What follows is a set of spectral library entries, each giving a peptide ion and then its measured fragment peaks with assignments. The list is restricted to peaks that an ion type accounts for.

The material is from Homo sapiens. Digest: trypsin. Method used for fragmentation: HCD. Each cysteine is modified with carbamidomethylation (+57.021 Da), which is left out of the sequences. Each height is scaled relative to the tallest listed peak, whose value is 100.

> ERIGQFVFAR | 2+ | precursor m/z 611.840
112.087	11	R-17 immonium
120.081	59	F immonium
158.092	14	y1-17
175.118	82	y1
229.129	21	y2-17
246.155	13	y2
269.124	44	b2-17
286.150	25	b2
376.196	15	y3-17
393.223	18	y3
492.291	11	y4
538.802	17	y9-17^2+
547.315	100	y9^2+
602.831	72	prec-18^2+
639.359	31	y5
731.383	26	b6
767.418	12	y6
802.453	19	a7
807.412	8	y7-17
824.439	72	y7
830.449	42	b7
937.522	76	y8
949.523	12	a8
977.516	24	b8
1020.559	35	a9
1048.554	27	b9
Confidence in the match: confident